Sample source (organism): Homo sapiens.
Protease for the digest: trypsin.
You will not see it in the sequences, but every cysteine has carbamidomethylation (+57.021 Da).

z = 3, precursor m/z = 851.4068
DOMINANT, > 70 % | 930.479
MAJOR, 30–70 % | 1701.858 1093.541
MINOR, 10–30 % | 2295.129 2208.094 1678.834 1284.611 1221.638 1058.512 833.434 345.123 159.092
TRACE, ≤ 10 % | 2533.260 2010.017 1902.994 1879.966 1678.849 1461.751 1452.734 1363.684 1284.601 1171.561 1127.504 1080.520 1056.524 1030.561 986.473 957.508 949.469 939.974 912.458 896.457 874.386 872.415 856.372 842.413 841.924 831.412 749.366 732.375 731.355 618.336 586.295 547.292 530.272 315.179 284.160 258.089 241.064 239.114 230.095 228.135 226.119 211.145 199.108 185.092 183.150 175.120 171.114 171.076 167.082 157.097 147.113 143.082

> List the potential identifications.
CPSPTMSLPSSWKYPTNAPGAFR
Confidence: confident, 99%

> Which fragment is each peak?
157.10 int. PS-CO, 159.09 Imm-W, 167.08 int. PS-H2O, 171.11 int. PT-CO, 175.12 y_1, 183.15 int. LP-CO, 185.09 int. PS, 199.11 int. PT, 211.15 int. LP, 226.12 int. APG, 230.10 a_2, 258.09 b_2, 315.18 int. WK, 345.12 b_3, 530.27 y_5-NH3, 547.29 y_5, 586.30 int. PSSWK, 618.34 y_6, 732.38 y_7, 749.37 int. PSSWKY, 831.41 y_15-NH3++, 833.43 y_8, 856.37 b_8-H2O, 874.39 b_8, 896.46 y_16++, 912.46 y_9-H2O, 930.48 y_9, 939.97 y_17++, 1093.54 y_10, 1127.50 b_11-H2O, 1221.64 y_11, 1678.83 y_15, 2010.02 y_18, 2208.09 y_20, 2295.13 y_21

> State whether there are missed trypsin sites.
Count: 1. Location: after K13.

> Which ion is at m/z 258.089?
The annotation at m/z 258.089 is b_2, which stands for the first 2 residues (CP), charge 1+.

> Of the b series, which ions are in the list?
b2, b3 and b8.